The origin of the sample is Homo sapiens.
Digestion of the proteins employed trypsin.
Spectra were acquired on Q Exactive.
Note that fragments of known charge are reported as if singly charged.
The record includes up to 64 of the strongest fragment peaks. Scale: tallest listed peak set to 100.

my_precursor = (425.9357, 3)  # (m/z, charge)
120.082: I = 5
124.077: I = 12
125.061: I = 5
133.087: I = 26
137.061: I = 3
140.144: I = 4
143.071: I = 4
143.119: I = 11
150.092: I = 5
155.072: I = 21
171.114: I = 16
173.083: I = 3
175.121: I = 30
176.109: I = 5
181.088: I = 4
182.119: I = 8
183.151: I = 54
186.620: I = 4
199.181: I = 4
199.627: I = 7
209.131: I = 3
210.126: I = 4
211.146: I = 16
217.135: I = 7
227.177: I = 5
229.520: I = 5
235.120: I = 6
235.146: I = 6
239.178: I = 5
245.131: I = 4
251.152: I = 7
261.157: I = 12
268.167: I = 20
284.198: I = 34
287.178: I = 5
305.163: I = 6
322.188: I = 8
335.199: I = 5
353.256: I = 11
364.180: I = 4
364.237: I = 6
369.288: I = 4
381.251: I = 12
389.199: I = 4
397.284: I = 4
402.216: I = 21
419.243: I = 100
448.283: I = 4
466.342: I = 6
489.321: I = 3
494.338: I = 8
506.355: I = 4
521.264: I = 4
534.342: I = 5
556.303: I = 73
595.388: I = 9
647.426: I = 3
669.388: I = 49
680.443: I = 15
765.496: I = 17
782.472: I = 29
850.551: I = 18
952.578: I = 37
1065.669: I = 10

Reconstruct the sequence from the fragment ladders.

Converting the precursor at m/z 425.9357 (3+) to neutral mass gives 1274.785 Da.

y series, C-terminal end first, starting from the mass of water plus a proton (19.018):
y1 175.121: +156.103 = R
y2 322.188: +147.067 = F
y3 419.243: +97.055 = P
y4 556.303: +137.060 = H
y5 669.388: +113.085 = L/I
y6 782.472: +113.084 = L/I
y8 952.578: +170.106 = a gap consistent with A + V, or G + L/I
y9 1065.669: +113.091 = L/I
From the end of the y ladder to the whole peptide (MH+): 210.12 = a gap consistent with L/I + P

b series, read from the N-terminus, beginning at a proton (1.007):
b2 211.146: +210.139 = a gap consistent with L/I + P
b4 381.251: +170.105 = a gap consistent with A + V, or G + L/I
b5 494.338: +113.087 = L/I

Given the precursor mass, the b ion at 381.251 and the y ion at 952.578 break bonds that are 57.03 apart: G

The steps fix {210.139}LGLLLHPFR, where a mass stands for residues that they leave open. Leu and Ile weigh the same, so both are written L.

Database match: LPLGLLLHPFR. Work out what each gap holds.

- LP: calculated 210.137, observed 210.139
Calculated mass 1274.786 Da; observed 1274.785 Da.

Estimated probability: 0.99
Fragment assignments: immonium F = 120.082 | int. LG-CO = 143.119 | int. LG = 171.114 | y1 = 175.121 | a2 = 183.151 | int. LL-CO = 199.181 | y3++ = 210.126 | b2 = 211.146 | int. PF-CO = 217.135 | int. LL = 227.177 | int. HP = 235.120 | int. PF = 245.131 | int. LH = 251.152 | int. PLG = 268.167 | int. LGL = 284.198 | y2-NH3 = 305.163 | y2 = 322.188 | y5++ = 335.199 | a4 = 353.256 | int. LLH = 364.237 | b4 = 381.251 | int. LGLL = 397.284 | y3-NH3 = 402.216 | y3 = 419.243 | y7++ = 448.283 | a5 = 466.342 | b5 = 494.338 | y4 = 556.303 | y5 = 669.388 | y6 = 782.472 | y8 = 952.578 | y9 = 1065.669